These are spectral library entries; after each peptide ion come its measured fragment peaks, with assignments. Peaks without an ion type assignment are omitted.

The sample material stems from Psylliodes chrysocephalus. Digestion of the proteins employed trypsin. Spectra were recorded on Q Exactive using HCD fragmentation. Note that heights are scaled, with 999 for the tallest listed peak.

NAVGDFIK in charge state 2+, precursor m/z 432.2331
72.081 964 imm V
84.081 81 imm K-17
86.097 609 imm L/I
87.056 202 a1
88.040 231 imm D
120.081 929 imm F
129.102 211 y1-18
130.086 115 y1-17
143.117 141 int AV-28
147.113 345 y1
158.092 999 a2
171.113 73 int AV
186.087 506 b2
228.133 118 int AVG
260.198 121 y2
268.128 37 b3-17
285.156 175 b3
320.123 136 int GDF
407.265 119 y3
419.189 41 int VGDF
504.278 33 y4-18
579.314 438 y5
678.379 190 y6
Reliability: 0.98